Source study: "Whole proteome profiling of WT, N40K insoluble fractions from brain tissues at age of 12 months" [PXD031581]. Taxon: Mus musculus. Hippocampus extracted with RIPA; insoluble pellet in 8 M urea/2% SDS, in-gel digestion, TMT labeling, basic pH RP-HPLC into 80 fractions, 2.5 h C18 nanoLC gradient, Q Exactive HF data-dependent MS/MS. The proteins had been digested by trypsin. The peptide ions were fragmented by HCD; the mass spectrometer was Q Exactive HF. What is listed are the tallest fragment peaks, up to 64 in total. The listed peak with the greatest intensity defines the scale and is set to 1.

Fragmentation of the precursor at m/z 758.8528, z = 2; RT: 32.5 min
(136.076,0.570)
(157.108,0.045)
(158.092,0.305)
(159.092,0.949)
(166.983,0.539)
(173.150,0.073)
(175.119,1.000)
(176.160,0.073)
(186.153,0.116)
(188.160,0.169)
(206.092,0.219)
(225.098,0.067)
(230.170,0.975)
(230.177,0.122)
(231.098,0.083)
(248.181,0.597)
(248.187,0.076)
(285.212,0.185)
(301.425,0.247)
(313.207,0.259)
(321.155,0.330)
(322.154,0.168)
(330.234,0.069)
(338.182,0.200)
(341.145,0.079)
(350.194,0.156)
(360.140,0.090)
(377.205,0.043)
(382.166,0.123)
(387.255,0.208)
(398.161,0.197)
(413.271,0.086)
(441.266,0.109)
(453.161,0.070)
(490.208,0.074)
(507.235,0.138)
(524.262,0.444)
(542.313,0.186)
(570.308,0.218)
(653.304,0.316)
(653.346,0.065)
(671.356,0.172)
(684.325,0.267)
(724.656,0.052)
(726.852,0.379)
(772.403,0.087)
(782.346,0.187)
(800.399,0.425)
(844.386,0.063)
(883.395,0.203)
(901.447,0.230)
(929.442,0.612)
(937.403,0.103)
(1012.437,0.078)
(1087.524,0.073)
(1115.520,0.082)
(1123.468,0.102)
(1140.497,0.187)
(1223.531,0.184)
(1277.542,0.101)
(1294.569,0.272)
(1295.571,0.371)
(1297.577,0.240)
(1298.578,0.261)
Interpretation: (+229.16)-M(+15.99)QETEEWYR
Estimated confidence: 0.99
Competing matches: none
PTMs: a TMT 6/10/11-plex tag on the N-terminus and oxidation on M1; Explained intensity: 55%; Bonds covered: 8 of 8; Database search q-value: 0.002; Protein's organism: Mus musculus; Precursor neutral mass: 1515.691 Da; Peptide ends: one end was not made by the enzyme; Residues whose order the peaks leave open: none
Peak assignments: 136.076: immonium Y, 157.108: y1-H2O, 158.092: y1-NH3, 159.092: immonium W, 175.119: y1, 230.170: intact tag, 321.155: y2-NH3, 338.182: y2, 360.140: internal ETE, 377.205: b1, 441.266: b2-CH4SO, 507.235: y3-NH3, 524.262: y3, 570.308: b3-CH4SO, 653.304: y4, 671.356: b4-CH4SO, 726.852: precursor-CH4SO^2, 782.346: y5, 800.399: b5-CH4SO, 883.395: y6, 929.442: b6-CH4SO, 1012.437: y7, 1115.520: b7-CH4SO, 1123.468: y8-NH3, 1140.497: y8